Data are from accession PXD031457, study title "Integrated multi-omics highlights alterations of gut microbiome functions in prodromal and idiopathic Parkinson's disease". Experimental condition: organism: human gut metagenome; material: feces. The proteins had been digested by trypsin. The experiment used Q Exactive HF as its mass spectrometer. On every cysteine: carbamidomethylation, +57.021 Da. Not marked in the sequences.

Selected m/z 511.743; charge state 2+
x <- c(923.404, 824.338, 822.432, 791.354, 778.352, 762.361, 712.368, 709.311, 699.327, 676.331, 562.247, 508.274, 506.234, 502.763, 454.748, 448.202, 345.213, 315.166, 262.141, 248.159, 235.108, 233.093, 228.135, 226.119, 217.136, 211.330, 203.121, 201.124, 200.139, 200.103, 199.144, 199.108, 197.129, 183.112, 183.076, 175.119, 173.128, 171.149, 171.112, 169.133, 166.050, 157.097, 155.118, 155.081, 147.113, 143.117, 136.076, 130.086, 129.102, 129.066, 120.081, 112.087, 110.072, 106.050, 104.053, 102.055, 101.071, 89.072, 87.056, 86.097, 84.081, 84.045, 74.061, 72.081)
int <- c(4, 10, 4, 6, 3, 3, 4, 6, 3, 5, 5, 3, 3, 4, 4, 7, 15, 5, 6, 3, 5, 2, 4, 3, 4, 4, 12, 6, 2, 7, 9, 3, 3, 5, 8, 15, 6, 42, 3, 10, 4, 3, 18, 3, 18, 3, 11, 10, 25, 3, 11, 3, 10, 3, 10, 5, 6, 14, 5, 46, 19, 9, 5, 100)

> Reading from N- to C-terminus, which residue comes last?
Lysine, symbol K.

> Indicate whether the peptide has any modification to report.
No reportable modification.

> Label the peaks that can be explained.
y1+ 147.113, y2+ 262.141, y4+ 448.202, y5+ 562.247, y6+ 709.311, y7+ 824.338, y8+ 923.404, b2+ 199.144, y1-H2O+ 129.102, y1-NH3+ 130.086, a2+ 171.149, V immonium 72.081, E-H2O immonium 84.045, K-NH3 immonium 84.081, N immonium 87.056, E immonium 102.055, F immonium 120.081

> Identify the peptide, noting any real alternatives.
VVDFNGEDK
How sure: secure

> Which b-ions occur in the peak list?
b2.

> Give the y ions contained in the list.
y1, y2, y4, y5, y6, y7 and y8.